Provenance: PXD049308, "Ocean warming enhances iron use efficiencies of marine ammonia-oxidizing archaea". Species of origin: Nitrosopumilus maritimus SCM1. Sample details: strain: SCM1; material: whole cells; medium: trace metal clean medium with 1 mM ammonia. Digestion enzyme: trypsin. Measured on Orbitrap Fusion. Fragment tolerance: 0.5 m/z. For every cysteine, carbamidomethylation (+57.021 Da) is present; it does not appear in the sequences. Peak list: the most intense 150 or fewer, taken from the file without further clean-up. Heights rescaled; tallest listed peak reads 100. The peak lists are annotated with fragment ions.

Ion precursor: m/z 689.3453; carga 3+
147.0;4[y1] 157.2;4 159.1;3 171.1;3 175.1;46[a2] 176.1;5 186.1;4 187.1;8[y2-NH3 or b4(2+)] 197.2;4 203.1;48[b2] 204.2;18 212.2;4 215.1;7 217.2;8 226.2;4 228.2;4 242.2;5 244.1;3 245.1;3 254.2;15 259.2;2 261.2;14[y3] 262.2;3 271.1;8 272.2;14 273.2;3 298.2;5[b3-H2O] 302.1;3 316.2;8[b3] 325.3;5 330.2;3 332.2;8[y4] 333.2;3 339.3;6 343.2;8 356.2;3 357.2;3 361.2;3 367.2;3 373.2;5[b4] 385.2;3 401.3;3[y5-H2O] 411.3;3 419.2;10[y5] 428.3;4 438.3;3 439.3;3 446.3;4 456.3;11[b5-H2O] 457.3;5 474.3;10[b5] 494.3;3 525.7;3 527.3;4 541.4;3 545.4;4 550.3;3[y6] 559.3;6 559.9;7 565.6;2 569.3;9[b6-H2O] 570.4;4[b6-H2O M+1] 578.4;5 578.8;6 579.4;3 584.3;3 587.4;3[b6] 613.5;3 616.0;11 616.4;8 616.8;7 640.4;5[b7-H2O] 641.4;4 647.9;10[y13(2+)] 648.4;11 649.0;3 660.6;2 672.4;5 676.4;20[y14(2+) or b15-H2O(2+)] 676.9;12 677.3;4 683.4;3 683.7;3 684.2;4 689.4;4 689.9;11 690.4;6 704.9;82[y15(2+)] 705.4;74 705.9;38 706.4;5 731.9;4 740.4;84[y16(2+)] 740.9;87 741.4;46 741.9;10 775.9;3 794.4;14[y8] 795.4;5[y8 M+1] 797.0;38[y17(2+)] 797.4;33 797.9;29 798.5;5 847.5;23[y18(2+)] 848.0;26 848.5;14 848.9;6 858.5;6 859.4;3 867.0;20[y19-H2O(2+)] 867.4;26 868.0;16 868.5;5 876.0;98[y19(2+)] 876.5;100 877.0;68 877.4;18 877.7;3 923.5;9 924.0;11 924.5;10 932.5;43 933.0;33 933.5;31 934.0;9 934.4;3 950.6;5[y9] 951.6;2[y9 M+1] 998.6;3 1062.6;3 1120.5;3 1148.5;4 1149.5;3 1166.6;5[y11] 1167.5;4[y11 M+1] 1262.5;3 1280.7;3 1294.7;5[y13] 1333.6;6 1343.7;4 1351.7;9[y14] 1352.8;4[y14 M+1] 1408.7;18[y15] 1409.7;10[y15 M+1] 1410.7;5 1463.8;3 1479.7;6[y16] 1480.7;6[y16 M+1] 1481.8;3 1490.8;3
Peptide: AMIGTLAGGGASERPFMSAGGK
Reliability: 99%
Other candidates: none
Calculated mass: 2065.0085 Da | Error: +2.7 ppm | Share of listed intensity explained: 37% | Bonds covered: 16 of 21 | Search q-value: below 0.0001 | Protein's organism: Nitrosopumilus maritimus | Measured neutral mass: 2065.014 Da | Order not fixed by the main ion series: A1-M2, G10-A11, S12-E13, P15-F16